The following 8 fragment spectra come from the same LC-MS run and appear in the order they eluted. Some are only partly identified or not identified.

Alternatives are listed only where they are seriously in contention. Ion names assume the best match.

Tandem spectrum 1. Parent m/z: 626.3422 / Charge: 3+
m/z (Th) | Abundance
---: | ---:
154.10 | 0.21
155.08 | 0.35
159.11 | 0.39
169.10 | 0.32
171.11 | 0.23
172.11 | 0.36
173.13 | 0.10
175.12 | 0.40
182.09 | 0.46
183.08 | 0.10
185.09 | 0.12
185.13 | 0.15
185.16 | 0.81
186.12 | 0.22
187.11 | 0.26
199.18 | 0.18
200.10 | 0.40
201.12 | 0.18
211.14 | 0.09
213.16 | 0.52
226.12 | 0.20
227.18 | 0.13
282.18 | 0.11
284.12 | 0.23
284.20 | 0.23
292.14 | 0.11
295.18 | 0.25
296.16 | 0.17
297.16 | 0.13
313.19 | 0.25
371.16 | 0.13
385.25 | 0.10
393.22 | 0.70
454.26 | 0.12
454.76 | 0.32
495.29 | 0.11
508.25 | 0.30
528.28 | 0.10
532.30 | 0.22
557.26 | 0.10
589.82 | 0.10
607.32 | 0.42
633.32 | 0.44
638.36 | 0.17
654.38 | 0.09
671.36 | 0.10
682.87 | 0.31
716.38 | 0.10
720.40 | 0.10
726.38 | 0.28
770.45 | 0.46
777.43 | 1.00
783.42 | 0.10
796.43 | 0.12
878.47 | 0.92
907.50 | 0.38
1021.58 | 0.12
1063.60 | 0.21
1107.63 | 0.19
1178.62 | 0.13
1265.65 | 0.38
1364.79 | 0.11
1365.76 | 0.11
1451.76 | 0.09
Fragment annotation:
159.11 → internal-SV-CO
169.10 → internal-SV-H2O
171.11 → internal-GI
172.11 → a_2
173.13 → internal-LS-CO
175.12 → y_1
182.09 → b_2-H2O
183.08 → b_2-NH3
185.13 → internal-AL
185.16 → internal-IV-CO
187.11 → internal-SV
199.18 → internal-LL-CO
200.10 → b_2
201.12 → internal-LS
213.16 → internal-IV
227.18 → internal-LL
295.18 → b_3-H2O
296.16 → b_3-NH3
313.19 → b_3
393.22 → y_3
495.29 → b_5-H2O
508.25 → y_4
532.30 → y_9 2+
589.82 → y_10 2+
607.32 → y_5
633.32 → y_11 2+
682.87 → y_12 2+
720.40 → y_6
726.38 → y_13 2+
777.43 → y_7
796.43 → b_8-H2O
878.47 → y_8
1063.60 → y_9
1178.62 → y_10
1265.65 → y_11
1451.76 → y_13
Shortlist: {"QALLSVSDK(cam)TGIVDFAR": "90%"}

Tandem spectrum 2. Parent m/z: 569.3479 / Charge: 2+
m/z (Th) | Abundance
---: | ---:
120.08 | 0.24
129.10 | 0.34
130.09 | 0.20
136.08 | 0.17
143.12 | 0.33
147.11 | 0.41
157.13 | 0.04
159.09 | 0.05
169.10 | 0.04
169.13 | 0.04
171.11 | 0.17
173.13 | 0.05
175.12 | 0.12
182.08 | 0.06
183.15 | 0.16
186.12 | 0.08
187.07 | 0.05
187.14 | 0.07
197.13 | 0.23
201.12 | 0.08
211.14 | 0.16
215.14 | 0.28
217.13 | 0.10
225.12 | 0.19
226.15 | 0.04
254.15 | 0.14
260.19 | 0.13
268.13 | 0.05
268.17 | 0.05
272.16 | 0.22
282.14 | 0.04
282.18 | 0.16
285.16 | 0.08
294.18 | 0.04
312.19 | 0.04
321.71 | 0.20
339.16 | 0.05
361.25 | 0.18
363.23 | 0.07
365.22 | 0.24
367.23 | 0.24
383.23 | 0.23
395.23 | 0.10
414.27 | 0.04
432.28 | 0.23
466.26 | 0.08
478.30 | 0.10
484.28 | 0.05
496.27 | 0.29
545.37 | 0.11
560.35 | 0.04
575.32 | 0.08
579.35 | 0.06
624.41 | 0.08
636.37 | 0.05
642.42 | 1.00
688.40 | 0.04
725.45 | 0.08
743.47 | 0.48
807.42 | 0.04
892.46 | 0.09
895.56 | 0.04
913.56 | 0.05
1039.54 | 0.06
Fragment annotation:
129.10 → y_1-H2O
130.09 → y_1-NH3
143.12 → internal-LG-CO
147.11 → y_1
171.11 → internal-LG
183.15 → internal-PL-CO
187.14 → internal-LT-CO
197.13 → a_2
211.14 → internal-PL
215.14 → internal-LT
225.12 → b_2
254.15 → a_3
260.19 → y_2
272.16 → internal-GLT
282.14 → b_3
282.18 → internal-PLA
294.18 → internal-LTP-H2O
312.19 → internal-LTP
321.71 → y_6 2+
361.25 → y_3
363.23 → y_7-H2O 2+
367.23 → a_4
383.23 → internal-TPLA
395.23 → b_4
414.27 → y_4-H2O
432.28 → y_4
496.27 → b_5
545.37 → y_5
560.35 → precursor-H2O 2+
575.32 → b_6-H2O
624.41 → y_6-H2O
642.42 → y_6
688.40 → b_7-H2O
725.45 → y_7-H2O
743.47 → y_7
895.56 → y_9-H2O
913.56 → y_9
Shortlist: {"(pyro)-ELGLTPLATIK": "75%"}

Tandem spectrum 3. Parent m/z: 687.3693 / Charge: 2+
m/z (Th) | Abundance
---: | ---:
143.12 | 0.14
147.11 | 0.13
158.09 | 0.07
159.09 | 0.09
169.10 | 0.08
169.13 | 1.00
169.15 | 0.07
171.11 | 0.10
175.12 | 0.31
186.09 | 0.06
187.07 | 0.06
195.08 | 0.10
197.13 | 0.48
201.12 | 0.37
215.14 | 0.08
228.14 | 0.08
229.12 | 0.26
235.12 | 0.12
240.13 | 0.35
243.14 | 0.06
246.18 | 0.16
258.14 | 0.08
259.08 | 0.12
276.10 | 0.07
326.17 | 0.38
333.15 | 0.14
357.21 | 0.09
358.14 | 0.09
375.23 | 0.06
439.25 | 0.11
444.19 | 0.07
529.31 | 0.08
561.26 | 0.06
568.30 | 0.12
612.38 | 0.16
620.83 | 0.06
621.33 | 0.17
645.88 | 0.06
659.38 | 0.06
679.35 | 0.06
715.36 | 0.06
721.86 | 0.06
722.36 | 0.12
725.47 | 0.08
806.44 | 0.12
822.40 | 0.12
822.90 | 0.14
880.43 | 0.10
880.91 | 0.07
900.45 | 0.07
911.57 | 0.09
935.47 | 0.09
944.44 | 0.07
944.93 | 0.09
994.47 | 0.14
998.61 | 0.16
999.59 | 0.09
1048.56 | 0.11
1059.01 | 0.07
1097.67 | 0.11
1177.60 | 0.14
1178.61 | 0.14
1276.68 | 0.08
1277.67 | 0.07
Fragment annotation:
169.13 → a_2
197.13 → b_2
246.18 → y_2
326.17 → b_3
333.15 → internal-FGQ
357.21 → y_3-H2O
375.23 → y_3
439.25 → b_4
568.30 → b_5
659.38 → y_6
715.36 → b_6
806.44 → y_7
900.45 → b_8
935.47 → y_8
1048.56 → y_9
1177.60 → y_10
1276.68 → y_11
Shortlist: {"PVELEFGQVEKV": "99%"}

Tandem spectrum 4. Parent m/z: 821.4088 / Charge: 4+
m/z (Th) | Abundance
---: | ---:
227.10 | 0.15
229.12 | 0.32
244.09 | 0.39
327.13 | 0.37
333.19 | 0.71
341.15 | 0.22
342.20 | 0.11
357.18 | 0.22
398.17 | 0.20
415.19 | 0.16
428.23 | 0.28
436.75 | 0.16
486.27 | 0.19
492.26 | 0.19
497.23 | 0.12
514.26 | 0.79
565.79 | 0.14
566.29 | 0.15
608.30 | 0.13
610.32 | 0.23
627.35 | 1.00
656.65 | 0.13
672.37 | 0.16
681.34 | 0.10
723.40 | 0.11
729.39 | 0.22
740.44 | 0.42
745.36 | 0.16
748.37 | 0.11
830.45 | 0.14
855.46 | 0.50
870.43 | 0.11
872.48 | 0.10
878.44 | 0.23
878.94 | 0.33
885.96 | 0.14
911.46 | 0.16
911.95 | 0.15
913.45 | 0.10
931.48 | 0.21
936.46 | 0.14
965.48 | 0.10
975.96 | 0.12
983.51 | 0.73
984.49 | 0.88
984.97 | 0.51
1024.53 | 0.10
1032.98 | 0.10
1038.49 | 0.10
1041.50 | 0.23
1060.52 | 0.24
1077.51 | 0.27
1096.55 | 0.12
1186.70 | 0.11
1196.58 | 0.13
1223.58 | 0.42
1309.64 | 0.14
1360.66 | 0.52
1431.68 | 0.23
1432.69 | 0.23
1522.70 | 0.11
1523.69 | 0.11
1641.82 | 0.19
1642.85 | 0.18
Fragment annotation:
227.10 → internal-PE
229.12 → internal-LD
244.09 → internal-DQ
327.13 → internal-NPD
333.19 → y_2
341.15 → b_3-NH3
342.20 → internal-ILD
357.18 → internal-LDQ
398.17 → b_4-NH3
415.19 → b_4
428.23 → b_8 2+
486.27 → a_5
492.26 → b_9 2+
497.23 → b_5-NH3
514.26 → b_5
565.79 → b_10 2+
566.29 → b_10 2+ isotope
608.30 → internal-PDNPLA
610.32 → b_6-NH3
627.35 → b_6
656.65 → y_17 3+
672.37 → y_5
723.40 → b_7-NH3
729.39 → y_6
740.44 → b_7
830.45 → y_7
855.46 → b_8
878.44 → y_15 2+
878.94 → y_15 2+ isotope
931.48 → y_8
975.96 → y_17-NH3 2+
983.51 → b_9
984.49 → y_17 2+
1032.98 → y_18-NH3 2+
1041.50 → y_18 2+
1060.52 → y_9
1223.58 → y_10
1360.66 → y_11
1431.68 → y_12
1432.69 → y_12 isotope
1641.82 → y_14
Shortlist: {"DGK(cam)GVILDQFANPDNPLAHYETTGPEIWK": "40%", "(cam)-DGKGVILDQFANPDNPLAHYETTGPEIWK": "30%"}

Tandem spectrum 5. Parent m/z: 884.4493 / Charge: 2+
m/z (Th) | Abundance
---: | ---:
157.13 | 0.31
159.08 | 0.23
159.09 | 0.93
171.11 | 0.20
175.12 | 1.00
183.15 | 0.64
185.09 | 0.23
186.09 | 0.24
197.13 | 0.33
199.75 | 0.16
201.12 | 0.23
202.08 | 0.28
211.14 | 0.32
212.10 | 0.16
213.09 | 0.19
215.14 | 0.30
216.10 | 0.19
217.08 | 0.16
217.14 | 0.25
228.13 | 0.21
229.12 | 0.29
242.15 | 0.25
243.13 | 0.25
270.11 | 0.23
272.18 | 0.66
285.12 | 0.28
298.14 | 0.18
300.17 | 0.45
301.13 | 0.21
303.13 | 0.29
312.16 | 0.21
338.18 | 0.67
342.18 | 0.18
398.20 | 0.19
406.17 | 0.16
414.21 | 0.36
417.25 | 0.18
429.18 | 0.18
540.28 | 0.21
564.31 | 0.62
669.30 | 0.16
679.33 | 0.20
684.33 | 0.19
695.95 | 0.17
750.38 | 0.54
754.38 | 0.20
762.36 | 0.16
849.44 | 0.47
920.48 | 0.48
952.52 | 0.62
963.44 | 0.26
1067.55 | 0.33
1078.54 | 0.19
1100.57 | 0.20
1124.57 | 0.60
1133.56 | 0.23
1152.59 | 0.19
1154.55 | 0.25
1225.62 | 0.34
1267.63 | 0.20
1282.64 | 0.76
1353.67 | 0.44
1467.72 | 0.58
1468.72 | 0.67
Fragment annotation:
159.08 → internal-GT
159.09 → Imm-W
171.11 → internal-AV
175.12 → y_1
186.09 → internal-NA
215.14 → internal-LE-CO
216.10 → internal-GTG
242.15 → internal-AVA
243.13 → internal-LE
272.18 → a_2
300.17 → b_2
301.13 → internal-WN
414.21 → b_3
417.25 → y_3
429.18 → internal-WNAG
564.31 → y_4
679.33 → y_5
750.38 → y_6
849.44 → y_7
920.48 → y_8
1067.55 → y_9
1124.57 → y_10
1225.62 → y_11
1282.64 → y_12
1353.67 → y_13
1467.72 → y_14
1468.72 → y_14 isotope
Shortlist: {"IWNAGTGFAVADFLER selected as M+1": "99%"}

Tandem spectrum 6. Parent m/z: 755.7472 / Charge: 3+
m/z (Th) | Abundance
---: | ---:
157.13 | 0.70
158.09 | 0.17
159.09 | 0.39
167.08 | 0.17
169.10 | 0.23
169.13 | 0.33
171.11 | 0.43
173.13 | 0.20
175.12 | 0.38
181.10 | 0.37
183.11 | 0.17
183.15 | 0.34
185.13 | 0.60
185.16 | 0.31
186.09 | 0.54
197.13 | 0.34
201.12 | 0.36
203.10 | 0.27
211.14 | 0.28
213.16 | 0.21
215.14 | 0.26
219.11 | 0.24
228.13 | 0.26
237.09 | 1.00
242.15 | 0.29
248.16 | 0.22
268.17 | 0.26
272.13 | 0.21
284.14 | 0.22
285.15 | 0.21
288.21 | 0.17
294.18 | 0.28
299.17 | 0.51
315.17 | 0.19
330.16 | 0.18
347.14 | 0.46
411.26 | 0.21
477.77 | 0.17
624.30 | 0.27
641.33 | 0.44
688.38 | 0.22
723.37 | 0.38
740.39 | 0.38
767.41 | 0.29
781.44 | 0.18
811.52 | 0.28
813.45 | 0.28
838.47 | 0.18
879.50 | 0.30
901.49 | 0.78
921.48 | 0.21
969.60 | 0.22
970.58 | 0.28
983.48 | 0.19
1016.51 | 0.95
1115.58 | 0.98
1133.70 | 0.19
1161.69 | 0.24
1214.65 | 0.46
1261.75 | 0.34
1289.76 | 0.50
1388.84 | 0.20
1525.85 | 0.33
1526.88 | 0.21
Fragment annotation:
157.13 → a_2
158.09 → internal-NA-CO
169.13 → internal-VP-CO
183.15 → internal-PL-CO
185.13 → b_2
185.16 → internal-LV-CO
186.09 → internal-NA
197.13 → internal-VP
211.14 → internal-PL
213.16 → internal-LV
215.14 → internal-TL
228.13 → internal-LN
237.09 → y_2
242.15 → internal-IQ
272.13 → internal-DGV
299.17 → b_3
347.14 → y_3-H2O
411.26 → internal-VPTL
624.30 → b_7-NH3
641.33 → b_7
688.38 → y_6
723.37 → b_8-NH3
740.39 → b_8
901.49 → y_8
921.48 → b_10-NH3
1016.51 → y_9
1115.58 → y_10
1214.65 → y_11
1525.85 → y_14
Shortlist: {"ALNADGVVPTLVVDGRPLIQSM": "90%"}

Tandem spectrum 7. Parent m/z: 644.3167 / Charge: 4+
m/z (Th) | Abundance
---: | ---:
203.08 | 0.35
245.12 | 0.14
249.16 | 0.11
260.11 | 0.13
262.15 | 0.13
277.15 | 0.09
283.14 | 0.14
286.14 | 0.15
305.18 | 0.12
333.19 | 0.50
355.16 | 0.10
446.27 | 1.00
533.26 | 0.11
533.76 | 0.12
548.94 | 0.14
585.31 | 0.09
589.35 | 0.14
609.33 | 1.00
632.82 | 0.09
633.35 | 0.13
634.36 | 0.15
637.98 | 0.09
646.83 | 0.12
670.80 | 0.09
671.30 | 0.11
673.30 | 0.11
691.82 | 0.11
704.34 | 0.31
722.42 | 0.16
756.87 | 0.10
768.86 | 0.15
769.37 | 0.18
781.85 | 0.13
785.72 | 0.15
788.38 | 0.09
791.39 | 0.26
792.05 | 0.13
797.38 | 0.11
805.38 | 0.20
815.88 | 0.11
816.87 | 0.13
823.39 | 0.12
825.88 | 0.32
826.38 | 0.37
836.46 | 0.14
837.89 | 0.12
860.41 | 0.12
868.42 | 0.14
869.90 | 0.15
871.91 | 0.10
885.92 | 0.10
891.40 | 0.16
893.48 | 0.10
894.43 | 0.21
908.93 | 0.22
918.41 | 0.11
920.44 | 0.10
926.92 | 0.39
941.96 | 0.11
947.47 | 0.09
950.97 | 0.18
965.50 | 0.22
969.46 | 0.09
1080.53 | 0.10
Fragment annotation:
203.08 → b_2
245.12 → y_2-NH3
260.11 → b_3
262.15 → y_2
286.14 → internal-GLD
333.19 → y_3
446.27 → y_4
609.33 → y_5
722.42 → y_6
836.46 → y_7
837.89 → y_14 2+
885.92 → y_15-NH3 2+
894.43 → y_15 2+
941.96 → y_16-H2O 2+
950.97 → y_16 2+
965.50 → y_8
1080.53 → y_9
Shortlist: {"AMGLDSVLIITDNLDENLYLASR plus a calcium ion in place of two protons (+37.947 Da), site not determined": "90%"}

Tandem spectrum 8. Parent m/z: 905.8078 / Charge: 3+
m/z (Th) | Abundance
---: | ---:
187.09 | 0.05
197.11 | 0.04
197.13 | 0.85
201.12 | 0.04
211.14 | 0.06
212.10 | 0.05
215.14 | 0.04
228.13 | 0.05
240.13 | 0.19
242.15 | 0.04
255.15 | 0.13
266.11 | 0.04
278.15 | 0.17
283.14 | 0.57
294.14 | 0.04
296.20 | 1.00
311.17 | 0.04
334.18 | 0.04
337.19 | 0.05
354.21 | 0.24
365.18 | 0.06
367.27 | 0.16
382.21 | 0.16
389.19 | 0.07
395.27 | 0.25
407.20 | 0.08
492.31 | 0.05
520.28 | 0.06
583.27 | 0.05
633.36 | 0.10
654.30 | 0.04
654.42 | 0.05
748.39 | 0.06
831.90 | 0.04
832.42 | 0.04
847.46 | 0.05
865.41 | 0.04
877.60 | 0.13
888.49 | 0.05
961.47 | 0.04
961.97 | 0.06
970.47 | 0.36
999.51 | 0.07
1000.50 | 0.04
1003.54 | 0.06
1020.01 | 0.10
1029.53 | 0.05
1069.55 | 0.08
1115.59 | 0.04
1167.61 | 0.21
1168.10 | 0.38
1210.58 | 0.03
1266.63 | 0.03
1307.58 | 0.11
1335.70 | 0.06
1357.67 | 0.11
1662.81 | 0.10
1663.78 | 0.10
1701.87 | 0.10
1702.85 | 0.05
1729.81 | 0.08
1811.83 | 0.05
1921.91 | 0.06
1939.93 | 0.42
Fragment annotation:
242.15 → internal-IGA
255.15 → a_3
266.11 → b_3-NH3
278.15 → y_2
283.14 → b_3
296.20 → internal-VPV
311.17 → internal-NPV
354.21 → a_4
365.18 → b_4-NH3
382.21 → b_4
389.19 → y_3-H2O
395.27 → internal-VPVV
407.20 → y_3
520.28 → y_4
633.36 → y_5
748.39 → y_6
847.46 → y_7
865.41 → y_16 2+
961.47 → y_18-H2O 2+
961.97 → y_18-NH3 2+
970.47 → y_18 2+
1003.54 → y_9
1020.01 → y_19 2+
1069.55 → y_20 2+
1167.61 → y_22 2+
1335.70 → y_12
1729.81 → y_16
1939.93 → y_18
Shortlist: {"ANPVPVVVPIGAEDGFQGVVDLLEMK + a sodium ion in place of a proton (+21.982 Da) (site open)": "90%"}

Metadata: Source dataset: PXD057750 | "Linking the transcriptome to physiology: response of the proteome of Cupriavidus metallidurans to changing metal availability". Material from Cupriavidus metallidurans CH34 was analysed. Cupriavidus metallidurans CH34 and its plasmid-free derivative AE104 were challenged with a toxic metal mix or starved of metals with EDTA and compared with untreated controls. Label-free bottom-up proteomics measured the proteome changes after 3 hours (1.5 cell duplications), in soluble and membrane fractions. Ultrasonication, ultracentrifugation into soluble and membrane fractions, SP3 digestion with trypsin/Lys-C, C18 cleanup; 180 min nanoLC gradient, Orbitrap Exploris 480 with FAIMS, label-free. Conditions of this sample: medium: Tris-buffered mineral salt medium with sodium gluconate. Proteolysis was carried out with trypsin. The instrument in this experiment was Orbitrap Exploris 480; ions were fragmented by HCD.